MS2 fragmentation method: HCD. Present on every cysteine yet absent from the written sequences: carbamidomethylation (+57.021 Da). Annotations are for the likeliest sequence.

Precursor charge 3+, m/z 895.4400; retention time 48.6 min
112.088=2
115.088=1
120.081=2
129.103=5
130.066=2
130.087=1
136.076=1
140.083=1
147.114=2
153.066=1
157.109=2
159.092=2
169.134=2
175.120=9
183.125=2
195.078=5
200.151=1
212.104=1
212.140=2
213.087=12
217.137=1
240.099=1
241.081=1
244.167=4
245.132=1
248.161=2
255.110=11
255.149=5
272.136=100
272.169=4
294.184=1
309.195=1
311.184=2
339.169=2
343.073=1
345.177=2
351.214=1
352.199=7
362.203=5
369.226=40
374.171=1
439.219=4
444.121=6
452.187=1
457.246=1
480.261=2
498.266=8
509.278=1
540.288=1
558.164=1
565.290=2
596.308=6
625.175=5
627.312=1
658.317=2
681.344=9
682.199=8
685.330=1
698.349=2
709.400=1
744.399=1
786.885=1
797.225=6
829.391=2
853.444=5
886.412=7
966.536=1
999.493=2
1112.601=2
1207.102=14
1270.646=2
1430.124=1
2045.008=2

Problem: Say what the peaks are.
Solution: 175.120 y1, 272.169 y2, 369.226 y3, 498.266 y4, 627.312 y5, 698.349 y6, 829.391 y7, 886.412 y8, 999.493 y9, 1270.646 y12, 1207.102 y23(2+), 272.136 b2, 786.885 b15(2+), 157.109 y1-H2O, 255.149 y2-NH3, 351.214 y3-H2O, 352.199 y3-NH3, 480.261 y4-H2O, 255.110 b2-NH3, 565.290 b5-NH3, 213.087 internal-DP, 311.184 internal-PGR, 374.171 internal-PFE, 112.088 imm(R-NH3), 120.081 imm(F)

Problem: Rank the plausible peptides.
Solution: RDPGRPFESSGEVSALLGMAEEPPR
Conf.: almost certain

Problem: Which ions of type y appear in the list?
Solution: y1, y2, y3, y4, y5, y6, y7, y8, y9, y12 and y23.

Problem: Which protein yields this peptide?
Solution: Dynein axonemal assembly factor 8 (DNAAF8, Q8IYS4), residues 121 to 145.

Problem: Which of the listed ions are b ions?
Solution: b2 and b15.

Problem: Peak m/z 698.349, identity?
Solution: m/z 698.349 is identified as y6, representing the last 6 residues (AEEPPR), charge 1+.